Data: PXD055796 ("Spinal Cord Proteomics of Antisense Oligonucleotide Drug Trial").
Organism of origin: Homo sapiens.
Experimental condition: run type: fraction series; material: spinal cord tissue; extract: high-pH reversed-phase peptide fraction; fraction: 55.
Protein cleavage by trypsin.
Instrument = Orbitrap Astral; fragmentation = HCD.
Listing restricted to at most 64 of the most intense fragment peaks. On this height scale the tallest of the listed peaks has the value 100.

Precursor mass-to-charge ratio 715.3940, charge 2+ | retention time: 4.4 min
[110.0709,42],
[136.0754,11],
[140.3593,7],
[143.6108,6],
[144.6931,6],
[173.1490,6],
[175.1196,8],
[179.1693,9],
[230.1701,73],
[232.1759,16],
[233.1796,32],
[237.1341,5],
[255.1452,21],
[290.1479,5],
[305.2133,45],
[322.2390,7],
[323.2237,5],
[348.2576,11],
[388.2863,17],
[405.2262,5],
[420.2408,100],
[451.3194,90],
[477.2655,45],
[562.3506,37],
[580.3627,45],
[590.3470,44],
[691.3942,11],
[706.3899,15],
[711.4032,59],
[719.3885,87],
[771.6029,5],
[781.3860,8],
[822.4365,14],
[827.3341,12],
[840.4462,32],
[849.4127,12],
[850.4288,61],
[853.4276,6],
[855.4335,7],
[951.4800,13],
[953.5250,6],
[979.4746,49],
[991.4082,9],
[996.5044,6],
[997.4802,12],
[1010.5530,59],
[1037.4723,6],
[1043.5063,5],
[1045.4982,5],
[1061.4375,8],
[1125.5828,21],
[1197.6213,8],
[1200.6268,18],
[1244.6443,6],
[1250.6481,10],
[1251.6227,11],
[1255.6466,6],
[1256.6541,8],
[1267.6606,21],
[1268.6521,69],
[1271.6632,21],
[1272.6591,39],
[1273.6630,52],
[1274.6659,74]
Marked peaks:
* 451.3194 = y1 +K(+304.21)
* 580.3627 = y2 +E
* 711.4032 = y3 +M
* 840.4462 = y4 +E
* 953.5250 = y5 +L
* 1010.5530 = y6 +G
* 420.2408 = b1 +(+304.21)-D
* 477.2655 = b2 +G
* 590.3470 = b3 +L
* 719.3885 = b4 +E
* 850.4288 = b5 +M
* 979.4746 = b6 +E
* 822.4365 = y4-H2O
* 562.3506 = a3
* 691.3942 = a4
* 951.4800 = a6
* 706.3899 = prec-H2O 2+
* 305.2133 = tag ion
What it could be:
1. (+304.21)-DGLEMEK(+304.21) [0.99]
PTMs: a TMTpro tag on the N-terminus and a TMTpro tag on K7; Mass error: -3.2 ppm; Explained intensity: 52%; Bonds covered: 6 of 6; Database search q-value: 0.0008; Protein's organism: Homo sapiens